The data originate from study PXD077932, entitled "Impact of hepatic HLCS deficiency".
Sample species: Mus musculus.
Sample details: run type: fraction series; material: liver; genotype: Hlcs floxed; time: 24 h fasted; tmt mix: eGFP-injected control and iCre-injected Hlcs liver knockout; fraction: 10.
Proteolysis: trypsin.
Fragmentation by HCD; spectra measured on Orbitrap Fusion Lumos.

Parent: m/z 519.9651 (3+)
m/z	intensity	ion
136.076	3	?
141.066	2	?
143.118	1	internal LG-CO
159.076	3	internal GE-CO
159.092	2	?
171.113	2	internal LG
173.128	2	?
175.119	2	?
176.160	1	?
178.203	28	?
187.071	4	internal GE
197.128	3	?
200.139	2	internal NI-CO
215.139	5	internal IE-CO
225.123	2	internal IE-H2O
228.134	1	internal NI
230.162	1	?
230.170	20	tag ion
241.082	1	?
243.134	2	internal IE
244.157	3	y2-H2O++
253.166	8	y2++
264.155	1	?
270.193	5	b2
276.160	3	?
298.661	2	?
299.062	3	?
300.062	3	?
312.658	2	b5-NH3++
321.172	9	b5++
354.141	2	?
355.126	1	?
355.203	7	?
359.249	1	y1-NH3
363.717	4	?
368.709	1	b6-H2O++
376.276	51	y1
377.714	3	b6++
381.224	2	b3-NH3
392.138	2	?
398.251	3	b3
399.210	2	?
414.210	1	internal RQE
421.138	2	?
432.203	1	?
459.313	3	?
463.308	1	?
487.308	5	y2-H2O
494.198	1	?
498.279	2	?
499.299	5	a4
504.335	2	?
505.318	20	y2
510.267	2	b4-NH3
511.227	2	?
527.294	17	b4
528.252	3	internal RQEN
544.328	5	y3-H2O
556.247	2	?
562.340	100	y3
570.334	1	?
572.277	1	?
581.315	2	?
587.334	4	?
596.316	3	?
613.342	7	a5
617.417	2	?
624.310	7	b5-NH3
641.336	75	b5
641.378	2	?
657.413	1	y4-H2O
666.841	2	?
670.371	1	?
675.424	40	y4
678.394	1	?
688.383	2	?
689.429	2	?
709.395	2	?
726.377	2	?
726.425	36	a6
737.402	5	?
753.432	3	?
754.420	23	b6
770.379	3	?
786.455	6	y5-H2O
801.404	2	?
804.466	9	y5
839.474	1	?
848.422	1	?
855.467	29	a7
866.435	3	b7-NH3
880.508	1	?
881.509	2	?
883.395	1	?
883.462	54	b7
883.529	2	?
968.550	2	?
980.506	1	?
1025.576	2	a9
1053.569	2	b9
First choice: LRQENIELGEK(tmt)
Certainty: 99%
Modifications: a TMT 6/10/11-plex tag on K11 | Monoisotopic mass: 1556.8725 Da | Precursor mass error: +0.6 ppm | Matched intensity: 80% | Bond coverage: 9 of 10 | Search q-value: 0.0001 | Organism: Mus musculus | Precursor neutral mass: 1556.873 Da | Order taken from the database: L1-R2